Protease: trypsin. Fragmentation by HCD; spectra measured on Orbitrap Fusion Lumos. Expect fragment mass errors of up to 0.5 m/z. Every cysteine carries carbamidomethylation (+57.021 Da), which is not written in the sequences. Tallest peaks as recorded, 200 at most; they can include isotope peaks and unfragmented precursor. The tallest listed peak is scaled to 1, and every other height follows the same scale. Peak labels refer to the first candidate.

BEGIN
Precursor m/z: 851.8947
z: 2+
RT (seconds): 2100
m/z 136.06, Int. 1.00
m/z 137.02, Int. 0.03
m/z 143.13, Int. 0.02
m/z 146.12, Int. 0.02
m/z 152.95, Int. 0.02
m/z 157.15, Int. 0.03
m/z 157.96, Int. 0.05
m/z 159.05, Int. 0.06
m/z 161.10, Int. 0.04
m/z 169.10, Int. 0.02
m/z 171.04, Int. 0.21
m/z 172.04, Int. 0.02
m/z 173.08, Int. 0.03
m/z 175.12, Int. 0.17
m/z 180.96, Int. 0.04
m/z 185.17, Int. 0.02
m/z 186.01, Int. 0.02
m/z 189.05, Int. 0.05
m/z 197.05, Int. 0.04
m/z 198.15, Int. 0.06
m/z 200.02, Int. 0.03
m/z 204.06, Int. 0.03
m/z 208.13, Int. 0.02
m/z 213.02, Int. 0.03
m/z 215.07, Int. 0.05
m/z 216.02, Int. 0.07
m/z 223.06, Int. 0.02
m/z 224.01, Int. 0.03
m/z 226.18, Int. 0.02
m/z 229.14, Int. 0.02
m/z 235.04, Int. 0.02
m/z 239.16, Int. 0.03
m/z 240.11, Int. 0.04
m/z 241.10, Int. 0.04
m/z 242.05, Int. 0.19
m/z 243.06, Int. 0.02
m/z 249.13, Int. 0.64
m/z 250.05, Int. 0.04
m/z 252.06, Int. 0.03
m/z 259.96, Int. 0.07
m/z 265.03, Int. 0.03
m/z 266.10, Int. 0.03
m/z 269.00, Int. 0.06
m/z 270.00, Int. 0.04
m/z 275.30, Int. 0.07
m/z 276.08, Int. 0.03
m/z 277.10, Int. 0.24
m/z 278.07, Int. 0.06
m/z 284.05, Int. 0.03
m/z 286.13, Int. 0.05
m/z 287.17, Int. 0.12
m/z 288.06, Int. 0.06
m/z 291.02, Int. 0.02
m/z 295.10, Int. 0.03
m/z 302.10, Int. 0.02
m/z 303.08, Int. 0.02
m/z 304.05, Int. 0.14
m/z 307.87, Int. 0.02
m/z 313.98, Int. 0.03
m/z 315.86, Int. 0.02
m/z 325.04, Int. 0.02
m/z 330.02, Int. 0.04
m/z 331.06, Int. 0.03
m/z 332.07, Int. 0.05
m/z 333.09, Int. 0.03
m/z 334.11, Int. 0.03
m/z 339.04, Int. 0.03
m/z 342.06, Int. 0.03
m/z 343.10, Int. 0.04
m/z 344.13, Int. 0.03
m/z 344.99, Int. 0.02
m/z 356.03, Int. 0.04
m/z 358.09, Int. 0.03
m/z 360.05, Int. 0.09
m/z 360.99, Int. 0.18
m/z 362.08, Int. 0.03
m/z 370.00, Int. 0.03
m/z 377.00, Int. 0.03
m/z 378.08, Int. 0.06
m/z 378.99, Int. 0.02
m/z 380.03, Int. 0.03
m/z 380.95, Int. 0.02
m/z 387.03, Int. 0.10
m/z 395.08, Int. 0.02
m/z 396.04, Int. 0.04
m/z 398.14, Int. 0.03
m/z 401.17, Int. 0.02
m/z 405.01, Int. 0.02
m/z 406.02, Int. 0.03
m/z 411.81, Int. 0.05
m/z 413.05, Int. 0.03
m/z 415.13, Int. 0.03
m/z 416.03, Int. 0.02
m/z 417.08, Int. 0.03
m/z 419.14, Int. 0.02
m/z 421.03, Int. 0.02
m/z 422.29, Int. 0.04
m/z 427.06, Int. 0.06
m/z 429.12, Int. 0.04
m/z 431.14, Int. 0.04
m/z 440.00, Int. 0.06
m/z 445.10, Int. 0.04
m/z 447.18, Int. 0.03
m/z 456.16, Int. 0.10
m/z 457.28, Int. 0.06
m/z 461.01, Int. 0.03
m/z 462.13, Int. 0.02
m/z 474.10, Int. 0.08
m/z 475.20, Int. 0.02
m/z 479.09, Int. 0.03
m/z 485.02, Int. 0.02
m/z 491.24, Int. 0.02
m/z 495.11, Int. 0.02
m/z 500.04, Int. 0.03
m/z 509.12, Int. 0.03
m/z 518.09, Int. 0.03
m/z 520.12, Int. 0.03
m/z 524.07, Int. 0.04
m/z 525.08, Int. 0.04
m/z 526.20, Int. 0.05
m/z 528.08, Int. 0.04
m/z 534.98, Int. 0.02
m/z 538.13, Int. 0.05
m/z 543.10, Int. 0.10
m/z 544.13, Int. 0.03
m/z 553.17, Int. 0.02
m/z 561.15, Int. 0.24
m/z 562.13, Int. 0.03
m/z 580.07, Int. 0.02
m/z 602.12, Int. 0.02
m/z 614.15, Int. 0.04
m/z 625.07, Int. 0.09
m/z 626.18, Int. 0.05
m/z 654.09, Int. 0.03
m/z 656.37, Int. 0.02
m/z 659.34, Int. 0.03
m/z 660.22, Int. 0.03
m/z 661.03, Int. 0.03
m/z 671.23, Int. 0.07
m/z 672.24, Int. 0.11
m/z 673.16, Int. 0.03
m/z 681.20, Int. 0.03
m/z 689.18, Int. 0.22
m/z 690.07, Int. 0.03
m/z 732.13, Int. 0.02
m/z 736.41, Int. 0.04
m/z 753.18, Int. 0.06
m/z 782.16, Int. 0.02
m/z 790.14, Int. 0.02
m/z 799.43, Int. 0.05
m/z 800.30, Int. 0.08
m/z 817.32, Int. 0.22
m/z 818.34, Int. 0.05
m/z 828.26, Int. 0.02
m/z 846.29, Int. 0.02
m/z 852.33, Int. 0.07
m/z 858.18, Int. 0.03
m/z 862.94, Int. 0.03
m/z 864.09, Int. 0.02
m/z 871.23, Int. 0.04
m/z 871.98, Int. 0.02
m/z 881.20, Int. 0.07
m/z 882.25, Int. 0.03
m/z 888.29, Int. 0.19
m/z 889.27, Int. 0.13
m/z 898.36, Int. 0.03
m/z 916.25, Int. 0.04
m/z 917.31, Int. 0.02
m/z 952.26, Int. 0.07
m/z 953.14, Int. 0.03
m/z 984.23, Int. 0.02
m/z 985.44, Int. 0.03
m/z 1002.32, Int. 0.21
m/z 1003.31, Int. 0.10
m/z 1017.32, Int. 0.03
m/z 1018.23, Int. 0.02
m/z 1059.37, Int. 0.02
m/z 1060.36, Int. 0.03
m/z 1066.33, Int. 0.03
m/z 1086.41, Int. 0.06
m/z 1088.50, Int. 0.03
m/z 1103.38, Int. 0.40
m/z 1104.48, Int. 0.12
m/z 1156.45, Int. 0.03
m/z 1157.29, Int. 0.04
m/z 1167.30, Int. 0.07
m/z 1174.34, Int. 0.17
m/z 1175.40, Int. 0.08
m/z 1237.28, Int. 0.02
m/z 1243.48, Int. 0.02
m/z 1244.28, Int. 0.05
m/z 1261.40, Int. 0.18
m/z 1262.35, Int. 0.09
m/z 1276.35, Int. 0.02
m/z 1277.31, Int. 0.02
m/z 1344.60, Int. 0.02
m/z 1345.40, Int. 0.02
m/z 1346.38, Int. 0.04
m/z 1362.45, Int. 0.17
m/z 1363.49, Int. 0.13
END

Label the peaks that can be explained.
y1 (175.12), a2 (249.13), b2 (277.10), y2-NH3 (287.17), y2 (304.05), b3-H2O (360.05), b3 (378.08), b3+i (378.99), b4-H2O (447.18), y4 (538.13), y5 (625.07), y6 (753.18)

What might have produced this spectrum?
YLTSATNAQQSSM[Oxidation]ER
Conf.: secure

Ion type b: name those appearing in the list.
b2 and b3.

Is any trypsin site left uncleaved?
None present.

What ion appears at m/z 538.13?
The ion y4 accounts for m/z 538.13: the last 4 residues (SMER), charge 1+.